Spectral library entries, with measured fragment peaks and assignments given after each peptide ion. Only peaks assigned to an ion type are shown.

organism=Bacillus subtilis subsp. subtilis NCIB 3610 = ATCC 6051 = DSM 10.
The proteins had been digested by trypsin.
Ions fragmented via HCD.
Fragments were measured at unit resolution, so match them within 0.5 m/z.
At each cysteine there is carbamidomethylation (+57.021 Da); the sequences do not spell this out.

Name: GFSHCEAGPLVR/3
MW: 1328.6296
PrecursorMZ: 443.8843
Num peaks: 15
242.81 85 y4²⁺
274.14 42 y2
484.22 100 y4
485.28 21 y4 iso1
541.33 92 y5
542.36 30 y5 iso1
563.46 43 y10²⁺
612.28 34 y6
613.19 15 y6 iso1
718.15 15 b6
741.35 18 y7
789.27 8 b7
846.23 12 b8
901.38 42 y8
902.44 21 y8 iso1
Est. probability: 0.99

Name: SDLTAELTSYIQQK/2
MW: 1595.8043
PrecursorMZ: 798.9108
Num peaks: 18
203.10 19 b2
258.07 27 y2-NH3
275.13 68 y2
288.12 24 a3
316.20 47 b3
399.10 57 b4-H2O
403.20 39 y3
470.10 31 b5-H2O
488.10 23 b5
516.11 45 y4
599.19 19 b6-H2O
617.24 24 b6
766.30 59 y6
867.42 100 y7
868.32 35 y7 iso1
980.44 53 y8
1109.45 27 y9
1180.57 38 y10
Est. probability: 0.99

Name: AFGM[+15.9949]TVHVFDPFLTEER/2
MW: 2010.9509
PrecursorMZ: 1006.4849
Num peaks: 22
219.07 5 b2
276.18 12 b3
287.09 3 y2-NH3
304.23 20 y2
423.15 5 b4
433.17 4 y3
496.18 3 a5
506.11 7 b5-H2O
524.10 6 b5
534.29 9 y4
535.27 3 y4 iso1
595.19 3 a6
605.26 7 b6-H2O
623.19 4 b6
647.27 3 y5
732.28 5 a7
760.17 12 b7
795.30 10 y13²⁺
859.28 6 b8
891.35 100 y7
1121.44 8 b10
1153.50 30 y9
Est. probability: 0.99